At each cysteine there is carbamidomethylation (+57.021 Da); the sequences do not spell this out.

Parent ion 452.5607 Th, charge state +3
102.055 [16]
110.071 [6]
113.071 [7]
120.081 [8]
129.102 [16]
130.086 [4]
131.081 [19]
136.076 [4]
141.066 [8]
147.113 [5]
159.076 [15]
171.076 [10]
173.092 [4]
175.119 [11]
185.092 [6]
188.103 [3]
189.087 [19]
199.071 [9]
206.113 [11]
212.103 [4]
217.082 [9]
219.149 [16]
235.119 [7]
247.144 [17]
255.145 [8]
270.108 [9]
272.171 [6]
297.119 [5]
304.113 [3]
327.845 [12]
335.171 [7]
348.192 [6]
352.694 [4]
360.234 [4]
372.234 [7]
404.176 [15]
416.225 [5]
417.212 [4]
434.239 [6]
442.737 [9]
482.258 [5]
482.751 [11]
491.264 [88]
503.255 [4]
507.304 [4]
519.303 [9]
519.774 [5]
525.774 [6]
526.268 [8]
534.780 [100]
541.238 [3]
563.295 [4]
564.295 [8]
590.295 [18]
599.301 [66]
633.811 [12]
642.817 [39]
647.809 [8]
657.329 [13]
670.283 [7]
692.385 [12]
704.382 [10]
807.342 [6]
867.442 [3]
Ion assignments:
| m/z | ion |
|---|---|
| 175.119 | y1 |
| 272.171 | y2 |
| 416.225 | y4 |
| 503.255 | y5 |
| 657.329 | y7 |
| 442.737 | y9++ |
| 491.264 | y10++ |
| 534.780 | y11++ |
| 599.301 | y12++ |
| 642.817 | y13++ |
| 159.076 | b2 |
| 255.145 | y2-NH3 |
| 867.442 | y9-NH3 |
| 482.258 | y10-H2O++ |
| 482.751 | y10-NH3++ |
| 525.774 | y11-H2O++ |
| 526.268 | y11-NH3++ |
| 590.295 | y12-H2O++ |
| 633.811 | y13-H2O++ |
| 141.066 | b2-H2O |
| 270.108 | b3-H2O |
| 131.081 | a2 |
| 185.092 | internal-SP |
| 189.087 | internal-SE-CO |
| 199.071 | internal-SE-H2O |
| 217.082 | internal-SE |
| 304.113 | internal-SES |
| 102.055 | E immonium |
Rank 1: ASESPARGPSGSPR
Confidence in the match: confident, 99%
Also possible: none close
Theoretical neutral mass: 1354.6589 Da; Precursor error: +1.0 ppm; Cleavages seen: 10 of 13; Protein's organism: Homo sapiens

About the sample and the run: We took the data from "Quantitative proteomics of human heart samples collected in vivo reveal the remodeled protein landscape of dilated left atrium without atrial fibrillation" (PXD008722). Species of origin: Homo sapiens. Sample details: material: right atrium biopsy; clinical group: mitral valve regurgitation; fraction: 2. Protease used: trypsin. Acquired on Q Exactive with HCD.